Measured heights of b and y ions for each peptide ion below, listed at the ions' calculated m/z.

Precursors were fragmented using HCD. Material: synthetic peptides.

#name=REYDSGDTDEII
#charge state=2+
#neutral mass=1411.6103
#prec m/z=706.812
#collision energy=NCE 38
ProductMz | Abundance | Annotation
:--- | :--- | :---
1039.396 | 100 | b_9
823.322 | 55 | b_7
1168.439 | 51 | b_10
564.241 | 40 | b_4
708.295 | 14 | b_6
132.102 | 11 | y_1
651.273 | 10 | b_5
924.369 | 7 | b_8
245.186 | 7 | y_2
449.214 | 5 | b_3
//

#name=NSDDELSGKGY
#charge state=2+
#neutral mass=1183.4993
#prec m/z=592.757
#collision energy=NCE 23
ProductMz | Abundance | Annotation
:--- | :--- | :---
511.251 | 100 | y_5
202.082 | 78 | b_2
983.432 | 52 | y_9
424.219 | 52 | y_4
624.335 | 47 | y_6
239.103 | 45 | y_2
868.405 | 25 | y_8
561.179 | 24 | b_5
535.735 | 20 | y_10^2
182.081 | 20 | y_1
674.263 | 18 | b_6
432.136 | 17 | b_4
753.378 | 17 | y_7
317.109 | 13 | b_3
946.411 | 11 | b_9
1070.464 | 11 | y_10
367.198 | 10 | y_3
502.220 | 9 | b_10^2
761.295 | 9 | b_7
1003.433 | 8 | b_10
473.709 | 4 | b_9^2
818.316 | 2 | b_8
492.219 | 2 | y_9^2
434.706 | 1 | y_8^2
//

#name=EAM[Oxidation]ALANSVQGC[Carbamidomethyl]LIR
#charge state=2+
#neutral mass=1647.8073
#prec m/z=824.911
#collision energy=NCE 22
ProductMz | Abundance | Annotation
:--- | :--- | :---
1117.578 | 100 | y_10
1046.541 | 82 | y_9
746.398 | 52 | y_6
618.339 | 50 | y_5
532.244 | 47 | b_5
932.498 | 40 | y_8
603.281 | 37 | b_6
175.119 | 24 | y_1
1230.662 | 23 | y_11
845.466 | 23 | y_7
419.159 | 23 | b_4
724.871 | 21 | y_13^2
1301.699 | 14 | y_12
401.287 | 13 | y_3
1031.483 | 13 | b_10
348.122 | 12 | b_3
903.424 | 11 | b_9
717.324 | 10 | b_7
288.203 | 10 | y_2
804.356 | 9 | b_8
561.318 | 8 | y_4
1474.703 | 7 | b_14
1248.535 | 5 | b_12
1361.619 | 4 | b_13
1088.504 | 3 | b_11
651.353 | 3 | y_12^2
760.390 | 2 | y_14^2
//

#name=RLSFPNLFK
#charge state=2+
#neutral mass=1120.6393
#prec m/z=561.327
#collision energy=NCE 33
ProductMz | Abundance | Annotation
:--- | :--- | :---
715.389 | 100 | b_6
828.473 | 67 | b_7
294.181 | 43 | y_2
504.293 | 40 | b_4
147.113 | 34 | y_1
975.541 | 26 | b_8
618.361 | 10 | y_5
301.176 | 10 | b_5^2
358.198 | 9 | b_6^2
407.265 | 6 | y_3
414.740 | 6 | b_7^2
357.224 | 3 | b_3
601.346 | 3 | b_5
852.461 | 2 | y_7
965.545 | 2 | y_8
521.308 | 2 | y_4
765.429 | 1 | y_6
488.274 | 1 | b_8^2
270.192 | 1 | b_2
261.158 | 1 | y_4^2
//

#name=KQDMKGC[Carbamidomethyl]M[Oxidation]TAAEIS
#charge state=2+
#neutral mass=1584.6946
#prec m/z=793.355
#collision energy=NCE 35
ProductMz | Abundance | Annotation
:--- | :--- | :---
684.291 | 100 | b_12^2
619.770 | 58 | b_11^2
219.134 | 57 | y_2
584.251 | 45 | b_10^2
503.228 | 44 | b_4
372.188 | 43 | b_3
631.323 | 41 | b_5
257.161 | 24 | b_2
548.733 | 17 | b_9^2
106.050 | 16 | y_1
1367.575 | 16 | b_12
848.375 | 15 | b_7
740.833 | 11 | b_13^2
1238.533 | 9 | b_11
665.278 | 9 | y_12^2
607.764 | 9 | y_11^2
688.345 | 9 | b_6
995.411 | 9 | b_8
498.209 | 8 | b_8^2
1167.495 | 8 | b_10
1096.458 | 5 | b_9
424.691 | 4 | b_7^2
1083.481 | 4 | y_10
348.177 | 4 | y_3
//

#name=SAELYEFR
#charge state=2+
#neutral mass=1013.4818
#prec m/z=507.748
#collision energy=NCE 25
ProductMz | Abundance | Annotation
:--- | :--- | :---
614.293 | 100 | y_4
856.420 | 68 | y_6
727.377 | 68 | y_5
159.076 | 61 | b_2
288.119 | 58 | b_3
451.230 | 30 | y_3
322.187 | 26 | y_2
401.203 | 12 | b_4
307.650 | 11 | y_4^2
175.119 | 5 | y_1
428.714 | 4 | y_6^2
364.192 | 3 | y_5^2
927.457 | 2 | y_7
564.266 | 2 | b_5
464.232 | 2 | y_7^2
693.309 | 1 | b_6
//

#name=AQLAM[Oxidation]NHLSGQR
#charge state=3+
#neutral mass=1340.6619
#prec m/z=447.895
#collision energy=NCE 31
ProductMz | Abundance | Annotation
:--- | :--- | :---
571.790 | 100 | y_10^2
448.226 | 76 | b_8^2
515.248 | 75 | y_9^2
200.103 | 70 | b_2
447.231 | 67 | y_4
560.315 | 43 | y_5
479.730 | 37 | y_8^2
175.119 | 19 | y_1
811.417 | 16 | y_7
406.212 | 14 | y_7^2
697.374 | 14 | y_6
349.191 | 13 | y_6^2
360.199 | 9 | y_3
313.187 | 8 | b_3
303.178 | 5 | y_2
//

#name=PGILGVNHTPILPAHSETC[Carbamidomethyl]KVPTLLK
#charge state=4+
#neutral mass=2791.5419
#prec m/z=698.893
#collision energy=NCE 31
ProductMz | Abundance | Annotation
:--- | :--- | :---
952.537 | 100 | y_17^2
155.081 | 91 | b_2
790.927 | 88 | y_14^2
268.166 | 86 | b_3
445.248 | 82 | b_9^2
571.381 | 57 | y_5
394.724 | 55 | b_8^2
381.250 | 29 | b_4
847.469 | 28 | y_15^2
147.113 | 24 | y_1
635.361 | 23 | y_17^3
842.468 | 21 | y_23^3
899.170 | 20 | y_25^3
260.197 | 19 | y_2
706.882 | 18 | y_12^2
651.382 | 17 | b_7
889.489 | 17 | b_9
788.441 | 16 | b_8
804.774 | 16 | y_22^3
550.317 | 13 | b_11^2
1275.698 | 13 | y_11
638.352 | 11 | y_11^2
670.450 | 10 | y_6
1003.061 | 9 | y_18^2
373.281 | 9 | y_3
1059.623 | 8 | y_9
438.271 | 8 | b_5
527.620 | 7 | y_14^3
537.340 | 7 | b_6
742.401 | 7 | y_13^2
958.575 | 7 | y_8
606.859 | 6 | b_12^2
1580.846 | 5 | y_14
1188.666 | 5 | y_10
880.163 | 5 | y_24^3
752.744 | 5 | y_20^3
904.011 | 4 | y_16^2
798.545 | 4 | y_7
741.397 | 4 | b_21^3
530.315 | 4 | y_9^2
1412.757 | 3 | y_12
565.315 | 3 | y_15^3
493.775 | 3 | b_10^2
669.043 | 3 | y_18^3
845.125 | 3 | b_24^3
708.374 | 2 | b_20^3
578.649 | 2 | b_17^3
655.385 | 2 | b_13^2
479.791 | 2 | y_8^2
612.332 | 2 | b_18^3
187.144 | 1 | y_3^2
//

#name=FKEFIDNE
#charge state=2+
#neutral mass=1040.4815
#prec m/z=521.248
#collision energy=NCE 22
ProductMz | Abundance | Annotation
:--- | :--- | :---
377.130 | 100 | y_3
148.060 | 100 | y_1
276.171 | 90 | b_2
262.103 | 90 | y_2
665.366 | 87 | b_5
490.214 | 52 | y_4
780.393 | 50 | b_6
552.282 | 42 | b_4
894.420 | 39 | y_7
894.436 | 39 | b_7
447.721 | 28 | b_7^2
405.213 | 24 | b_3
766.325 | 20 | y_6
390.700 | 10 | b_6^2
637.283 | 7 | y_5
333.186 | 2 | b_5^2
//

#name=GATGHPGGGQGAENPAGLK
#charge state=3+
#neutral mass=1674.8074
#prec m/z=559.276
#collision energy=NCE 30
ProductMz | Abundance | Annotation
:--- | :--- | :---
485.308 | 100 | y_5
728.394 | 92 | y_7
856.452 | 77 | y_9
599.351 | 72 | y_6
774.382 | 68 | y_17^2
692.311 | 47 | b_9
129.066 | 43 | b_2
626.818 | 41 | y_14^2
877.391 | 40 | b_11
820.370 | 34 | b_10
317.218 | 32 | y_3
147.113 | 29 | y_1
799.431 | 27 | y_8
723.858 | 22 | y_16^2
695.347 | 22 | y_15^2
424.194 | 22 | b_5
948.428 | 20 | b_12
521.247 | 17 | b_6
549.781 | 16 | y_12^2
474.718 | 16 | b_12^2
439.199 | 15 | b_11^2
243.158 | 11 | y_5^2
230.114 | 10 | b_3
410.688 | 9 | b_10^2
1252.628 | 7 | y_14
300.179 | 7 | y_6^2
//

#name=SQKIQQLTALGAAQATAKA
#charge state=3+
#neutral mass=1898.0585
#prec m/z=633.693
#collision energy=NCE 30
ProductMz | Abundance | Annotation
:--- | :--- | :---
788.426 | 100 | y_9
901.510 | 24 | y_10
660.367 | 23 | y_7
731.405 | 20 | y_8
464.267 | 16 | b_8^2
499.785 | 15 | b_9^2
972.547 | 15 | y_11
998.563 | 14 | b_9
461.272 | 14 | y_5
589.330 | 14 | y_6
713.394 | 13 | b_6
216.098 | 12 | b_2
585.336 | 12 | b_5
1073.595 | 11 | y_12
218.150 | 11 | y_2
357.201 | 10 | b_6^2
390.235 | 9 | y_4
289.187 | 7 | y_3
344.193 | 7 | b_3
826.478 | 7 | b_7
413.743 | 6 | b_7^2
556.327 | 6 | b_10^2
584.838 | 6 | b_11^2
451.259 | 5 | y_10^2
457.277 | 5 | b_4
620.356 | 5 | b_12^2
755.423 | 5 | b_15^2
927.526 | 4 | b_8
841.465 | 4 | b_17^2
145.097 | 1 | y_3^2
//